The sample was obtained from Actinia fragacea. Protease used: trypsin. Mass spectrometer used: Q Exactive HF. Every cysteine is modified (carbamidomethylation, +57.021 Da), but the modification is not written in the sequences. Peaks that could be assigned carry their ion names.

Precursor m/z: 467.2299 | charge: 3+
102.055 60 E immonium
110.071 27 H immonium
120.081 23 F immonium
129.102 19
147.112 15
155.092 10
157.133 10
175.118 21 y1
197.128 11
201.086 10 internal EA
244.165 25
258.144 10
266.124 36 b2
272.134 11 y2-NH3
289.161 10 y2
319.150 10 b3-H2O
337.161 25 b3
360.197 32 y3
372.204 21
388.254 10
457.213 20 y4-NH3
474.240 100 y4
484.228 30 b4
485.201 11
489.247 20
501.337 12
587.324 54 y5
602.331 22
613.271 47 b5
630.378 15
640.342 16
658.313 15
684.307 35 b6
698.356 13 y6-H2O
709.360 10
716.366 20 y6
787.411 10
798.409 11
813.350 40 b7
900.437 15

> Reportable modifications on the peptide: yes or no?
No reportable modification.

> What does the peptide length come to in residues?
Residue count: 12.

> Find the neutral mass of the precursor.
Using (m/z − 1.00728) × 3, the mass is 1398.668 Da.

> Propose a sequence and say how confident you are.
HQAFEAELNANR
How sure: 0.99

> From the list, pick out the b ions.
b2, b3, b4, b5, b6 and b7.

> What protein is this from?
Spectrin alpha chain, non-erythrocytic 1-like (LOC116308157, A0A6P8J9G7, Actinia tenebrosa), residues 617 to 628.